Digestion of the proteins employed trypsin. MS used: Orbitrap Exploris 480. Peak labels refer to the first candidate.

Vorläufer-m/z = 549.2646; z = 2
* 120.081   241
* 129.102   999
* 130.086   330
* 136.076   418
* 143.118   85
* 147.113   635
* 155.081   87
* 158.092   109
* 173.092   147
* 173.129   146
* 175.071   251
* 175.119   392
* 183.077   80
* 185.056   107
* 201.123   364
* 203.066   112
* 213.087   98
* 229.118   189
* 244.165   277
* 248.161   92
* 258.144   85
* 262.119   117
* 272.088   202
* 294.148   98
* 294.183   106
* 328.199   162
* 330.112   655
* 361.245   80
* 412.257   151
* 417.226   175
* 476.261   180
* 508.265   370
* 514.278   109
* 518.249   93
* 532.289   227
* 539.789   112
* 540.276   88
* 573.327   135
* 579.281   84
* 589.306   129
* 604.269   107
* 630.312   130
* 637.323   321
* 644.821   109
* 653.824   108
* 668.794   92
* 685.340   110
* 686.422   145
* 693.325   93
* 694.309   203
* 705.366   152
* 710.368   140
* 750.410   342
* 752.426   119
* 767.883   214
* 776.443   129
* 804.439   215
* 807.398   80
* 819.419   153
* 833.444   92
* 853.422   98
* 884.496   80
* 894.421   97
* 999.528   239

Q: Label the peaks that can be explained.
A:
mz,ion
147.113,y1+
361.245,y3+
637.323,y5+
750.410,y6+
129.102,y1-H2O+
130.086,y1-NH3+
573.327,y5-CH4SO+
833.444,y7-CH4SO+
183.077,b2-H2O+
330.112,b3-H2O+
173.092,a2+

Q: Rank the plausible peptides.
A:
* EAM(ox)LEM(ox)TLK, 99%

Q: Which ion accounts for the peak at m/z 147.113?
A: m/z 147.113: y1+, the last residue (K), charge 1+.

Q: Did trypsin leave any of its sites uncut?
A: None.

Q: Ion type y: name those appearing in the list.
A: y1, y3, y5 and y6.